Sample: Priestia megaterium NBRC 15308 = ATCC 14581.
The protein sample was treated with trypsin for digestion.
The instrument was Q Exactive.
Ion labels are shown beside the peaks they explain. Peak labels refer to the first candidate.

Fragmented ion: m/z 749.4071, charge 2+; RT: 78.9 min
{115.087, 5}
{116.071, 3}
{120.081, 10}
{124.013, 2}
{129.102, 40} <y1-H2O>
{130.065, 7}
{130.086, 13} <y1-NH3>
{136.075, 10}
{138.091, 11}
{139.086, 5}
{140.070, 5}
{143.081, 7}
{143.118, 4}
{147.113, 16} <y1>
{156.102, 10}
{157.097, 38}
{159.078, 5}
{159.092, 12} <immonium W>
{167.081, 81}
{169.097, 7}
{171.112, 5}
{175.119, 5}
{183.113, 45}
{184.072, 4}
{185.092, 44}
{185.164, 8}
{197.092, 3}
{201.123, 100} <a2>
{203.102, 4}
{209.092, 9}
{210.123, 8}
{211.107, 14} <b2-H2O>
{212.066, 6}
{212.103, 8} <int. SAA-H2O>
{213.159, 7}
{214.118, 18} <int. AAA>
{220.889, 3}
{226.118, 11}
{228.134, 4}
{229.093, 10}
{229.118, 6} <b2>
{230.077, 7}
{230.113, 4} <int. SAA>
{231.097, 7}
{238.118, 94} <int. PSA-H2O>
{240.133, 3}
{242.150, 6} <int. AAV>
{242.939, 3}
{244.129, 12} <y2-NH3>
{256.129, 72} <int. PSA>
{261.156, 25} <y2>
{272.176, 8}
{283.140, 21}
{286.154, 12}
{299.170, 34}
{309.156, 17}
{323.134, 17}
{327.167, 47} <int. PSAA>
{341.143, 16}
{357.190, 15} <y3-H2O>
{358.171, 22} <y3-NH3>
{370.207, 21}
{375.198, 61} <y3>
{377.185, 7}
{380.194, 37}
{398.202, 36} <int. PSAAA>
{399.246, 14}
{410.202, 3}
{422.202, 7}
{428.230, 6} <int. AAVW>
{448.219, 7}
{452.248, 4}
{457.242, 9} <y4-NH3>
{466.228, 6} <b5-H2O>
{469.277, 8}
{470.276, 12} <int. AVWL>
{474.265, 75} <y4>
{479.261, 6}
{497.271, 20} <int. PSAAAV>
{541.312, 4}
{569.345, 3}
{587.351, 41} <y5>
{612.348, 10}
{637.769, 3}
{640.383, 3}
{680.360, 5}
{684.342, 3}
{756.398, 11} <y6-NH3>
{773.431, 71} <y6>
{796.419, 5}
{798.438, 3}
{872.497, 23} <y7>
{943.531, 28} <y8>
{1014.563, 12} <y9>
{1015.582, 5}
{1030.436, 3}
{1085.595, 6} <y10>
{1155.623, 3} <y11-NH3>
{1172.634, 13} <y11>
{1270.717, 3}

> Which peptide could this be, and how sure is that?
EVPSAAAVWLVNNK
ID confidence: high, 99%
Alternative assignments: none

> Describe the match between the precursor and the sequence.
The error is +0.6 ppm relative to the theoretical m/z of 749.4066.